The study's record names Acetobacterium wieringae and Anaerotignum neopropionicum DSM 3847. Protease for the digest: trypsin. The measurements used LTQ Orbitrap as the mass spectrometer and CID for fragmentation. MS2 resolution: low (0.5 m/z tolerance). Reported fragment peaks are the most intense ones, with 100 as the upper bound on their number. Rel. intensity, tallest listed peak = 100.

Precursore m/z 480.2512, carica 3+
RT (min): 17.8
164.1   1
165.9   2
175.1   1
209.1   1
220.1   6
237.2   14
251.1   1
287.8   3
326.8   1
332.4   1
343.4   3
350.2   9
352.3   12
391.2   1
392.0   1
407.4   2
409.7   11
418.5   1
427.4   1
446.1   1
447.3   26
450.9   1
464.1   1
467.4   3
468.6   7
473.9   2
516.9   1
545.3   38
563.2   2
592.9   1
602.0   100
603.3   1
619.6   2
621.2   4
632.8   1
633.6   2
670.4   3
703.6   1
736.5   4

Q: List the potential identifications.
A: VHLGVDDESVGRR
Confidence: almost certain, 99%
Close rivals: nothing close

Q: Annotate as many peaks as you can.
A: 287.8 y5++, 352.3 y6++, 409.7 y7++, 467.4 y8++, 545.3 y10++, 602.0 y11++, 670.4 y12++, 447.3 y12+++, 237.2 b2, 350.2 b3, 621.2 b6, 736.5 b7, 343.4 y6-H2O++

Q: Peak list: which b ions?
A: b2, b3, b6 and b7.

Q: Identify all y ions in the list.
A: y5, y6, y7, y8, y10, y11 and y12.

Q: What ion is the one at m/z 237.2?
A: Ion b2 is the peak at m/z 237.2: the first 2 residues (VH), charge 1+.